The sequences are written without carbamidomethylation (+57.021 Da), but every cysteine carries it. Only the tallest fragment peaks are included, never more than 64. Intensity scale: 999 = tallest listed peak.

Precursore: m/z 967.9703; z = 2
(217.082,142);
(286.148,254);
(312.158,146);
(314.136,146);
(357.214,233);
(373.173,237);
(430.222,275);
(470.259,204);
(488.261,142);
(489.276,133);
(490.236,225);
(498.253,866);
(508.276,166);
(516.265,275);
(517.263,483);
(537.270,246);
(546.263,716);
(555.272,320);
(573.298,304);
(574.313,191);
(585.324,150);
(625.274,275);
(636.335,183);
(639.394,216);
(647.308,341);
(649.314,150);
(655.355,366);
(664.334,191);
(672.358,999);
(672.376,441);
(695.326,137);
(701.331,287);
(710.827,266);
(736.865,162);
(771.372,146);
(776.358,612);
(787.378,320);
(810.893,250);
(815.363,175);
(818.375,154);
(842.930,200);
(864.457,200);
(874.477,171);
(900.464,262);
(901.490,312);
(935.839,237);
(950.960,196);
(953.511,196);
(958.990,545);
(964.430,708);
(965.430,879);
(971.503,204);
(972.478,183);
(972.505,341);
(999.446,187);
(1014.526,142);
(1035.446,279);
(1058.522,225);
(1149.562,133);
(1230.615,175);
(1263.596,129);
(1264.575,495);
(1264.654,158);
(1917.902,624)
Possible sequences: {"SEVTVGVDLASTETGDAQR": "99%"}
Mods: none
Error: +1.6 ppm
Explained intensity: 40%
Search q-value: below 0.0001
Protein match: YceI/cytochrome b561 periplasmic protein (CCNA_03502, A0A0H3CF39)
Measured neutral mass: 1933.926 Da
Peak labels:
b2 217.082
y2-NH3 286.148
internal VTVG 357.214
b5-H2O 498.253
b5 516.265
y5 546.263
b6-H2O 555.272
b6 573.298
y6 647.308
b7 672.358
y14-H2O++ 701.331
y7 776.358
b8 787.378
b9 900.464
b10-H2O 953.511
y9 964.430
b10 971.503
b11 1058.522
y12 1263.596

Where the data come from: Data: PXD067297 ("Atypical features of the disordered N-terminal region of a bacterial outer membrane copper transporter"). Sample: Caulobacter vibrioides NA1000. Caulobacter vibrioides strains with mutated or truncated PcoB (outer membrane copper transporter) and PcoA were compared by proteomics of periplasmic/outer membrane fractions. The study asks how the PcoB N-terminal domain affects PcoA and PcoB abundance and stability. Conditions of this sample: strain: NA1000; medium: PYE. The proteins underwent trypsin digestion. Data acquired on timsTOF Pro.